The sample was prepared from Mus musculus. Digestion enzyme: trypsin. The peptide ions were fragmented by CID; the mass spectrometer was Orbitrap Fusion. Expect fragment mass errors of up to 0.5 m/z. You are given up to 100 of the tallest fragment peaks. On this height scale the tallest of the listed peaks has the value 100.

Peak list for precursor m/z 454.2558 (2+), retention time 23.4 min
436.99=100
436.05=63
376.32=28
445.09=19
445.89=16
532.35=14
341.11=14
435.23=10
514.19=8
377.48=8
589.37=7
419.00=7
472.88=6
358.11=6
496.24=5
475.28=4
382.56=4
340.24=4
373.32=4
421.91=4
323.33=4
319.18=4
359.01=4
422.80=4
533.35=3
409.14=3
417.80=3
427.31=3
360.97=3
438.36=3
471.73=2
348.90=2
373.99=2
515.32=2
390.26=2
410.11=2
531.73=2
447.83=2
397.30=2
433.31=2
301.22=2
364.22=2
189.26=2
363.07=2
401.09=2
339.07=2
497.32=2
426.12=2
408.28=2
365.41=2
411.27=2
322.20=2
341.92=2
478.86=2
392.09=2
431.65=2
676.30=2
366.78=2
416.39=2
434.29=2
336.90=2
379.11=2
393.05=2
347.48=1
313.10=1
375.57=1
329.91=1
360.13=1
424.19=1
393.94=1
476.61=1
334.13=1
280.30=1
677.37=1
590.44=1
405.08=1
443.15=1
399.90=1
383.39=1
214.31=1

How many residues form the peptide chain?
Number of residues: 8.

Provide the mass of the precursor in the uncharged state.
906.497 Da, i.e. (m/z − 1.00728) × 2.

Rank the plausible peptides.
GSSSGGVK(tmt) - very strong, 99%

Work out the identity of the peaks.
m/z 301.22: b4-H2O+
m/z 319.18: b4+
m/z 376.32: y1+
m/z 377.48: y1+ 13C
m/z 433.31: b6+
m/z 445.09: p-H2O++
m/z 475.28: y2+
m/z 514.19: b7-H2O+
m/z 532.35: y3+ or b7+
m/z 589.37: y4+
m/z 590.44: y4+ 13C

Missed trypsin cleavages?
It has none.

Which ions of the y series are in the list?
y1, y2 and y4.